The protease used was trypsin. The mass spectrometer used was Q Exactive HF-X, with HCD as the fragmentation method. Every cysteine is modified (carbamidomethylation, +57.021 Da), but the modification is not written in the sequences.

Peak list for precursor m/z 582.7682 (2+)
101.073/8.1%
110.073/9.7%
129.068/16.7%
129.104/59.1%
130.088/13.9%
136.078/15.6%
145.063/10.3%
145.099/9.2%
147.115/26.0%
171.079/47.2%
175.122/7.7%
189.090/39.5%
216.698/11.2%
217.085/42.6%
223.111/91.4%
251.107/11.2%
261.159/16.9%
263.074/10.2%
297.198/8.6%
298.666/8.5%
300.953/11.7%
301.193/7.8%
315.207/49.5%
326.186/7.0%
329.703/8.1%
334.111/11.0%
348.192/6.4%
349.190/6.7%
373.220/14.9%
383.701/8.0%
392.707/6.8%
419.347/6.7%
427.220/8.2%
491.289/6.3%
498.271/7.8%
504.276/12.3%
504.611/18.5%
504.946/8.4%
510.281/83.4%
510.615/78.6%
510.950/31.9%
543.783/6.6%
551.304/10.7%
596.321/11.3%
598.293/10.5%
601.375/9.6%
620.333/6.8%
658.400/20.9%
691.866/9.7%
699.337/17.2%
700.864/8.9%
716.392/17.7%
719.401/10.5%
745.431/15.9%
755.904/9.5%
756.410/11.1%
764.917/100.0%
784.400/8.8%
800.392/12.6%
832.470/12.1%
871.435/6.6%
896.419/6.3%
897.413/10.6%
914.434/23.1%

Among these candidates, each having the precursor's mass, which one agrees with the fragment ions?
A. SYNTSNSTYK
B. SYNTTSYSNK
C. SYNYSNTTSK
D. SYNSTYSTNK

B, i.e. SYNTTSYSNK.

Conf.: 0.99
Explained peaks: y1-H2O = 129.10; y1-NH3 = 130.09; Y immonium = 136.08; y1 = 147.12; a2 = 223.11; b2 = 251.11; y2 = 261.16; y3 = 348.19; y5 = 598.29; y6 = 699.34; y7 = 800.39; y8-H2O = 896.42; y8-NH3 = 897.41; y8 = 914.43
Probable co-eluting peptide: M[+15.9949]DALVESEKK (2+, m/z 583.30): b2 = 263.07; b3 = 334.11; y4 = 491.29; y5 = 620.33; y6 = 719.40